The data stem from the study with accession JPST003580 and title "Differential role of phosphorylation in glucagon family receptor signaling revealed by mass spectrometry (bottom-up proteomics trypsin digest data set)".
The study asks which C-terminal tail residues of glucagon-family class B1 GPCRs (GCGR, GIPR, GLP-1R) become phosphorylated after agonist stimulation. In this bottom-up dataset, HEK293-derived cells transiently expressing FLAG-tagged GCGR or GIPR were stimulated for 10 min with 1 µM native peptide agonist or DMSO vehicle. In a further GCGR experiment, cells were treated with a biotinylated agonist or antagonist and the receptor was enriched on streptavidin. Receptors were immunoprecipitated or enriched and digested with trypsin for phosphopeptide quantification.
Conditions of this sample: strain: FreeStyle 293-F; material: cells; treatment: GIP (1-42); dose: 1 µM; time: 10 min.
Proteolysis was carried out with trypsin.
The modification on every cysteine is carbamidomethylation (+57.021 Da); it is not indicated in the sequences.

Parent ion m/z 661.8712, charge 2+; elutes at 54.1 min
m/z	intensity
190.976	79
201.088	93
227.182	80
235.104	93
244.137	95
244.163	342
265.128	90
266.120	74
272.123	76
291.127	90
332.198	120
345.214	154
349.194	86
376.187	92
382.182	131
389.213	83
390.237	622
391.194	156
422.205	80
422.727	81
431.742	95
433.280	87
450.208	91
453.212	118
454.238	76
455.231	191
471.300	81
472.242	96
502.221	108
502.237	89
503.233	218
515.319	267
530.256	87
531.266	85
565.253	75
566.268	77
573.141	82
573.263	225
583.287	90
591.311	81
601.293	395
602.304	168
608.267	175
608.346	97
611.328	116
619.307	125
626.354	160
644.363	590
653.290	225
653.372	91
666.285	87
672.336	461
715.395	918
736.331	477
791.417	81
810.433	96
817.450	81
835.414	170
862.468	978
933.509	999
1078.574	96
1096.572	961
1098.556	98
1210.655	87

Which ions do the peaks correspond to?
  244.163 y2
  515.319 y5
  644.363 y6
  715.395 y7
  862.468 y8
  431.742 y8²⁺
  933.509 y9
  1096.572 y10
  390.237 b3
  608.346 b5
  626.354 y6-H2O
  349.194 y7-H2O²⁺
  422.727 y8-H2O²⁺
  1078.574 y10-H2O
  201.088 int. AE
  272.123 int. AEA
  453.212 int. YAFA

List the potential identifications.
* LLYAFAEATVPK: 98%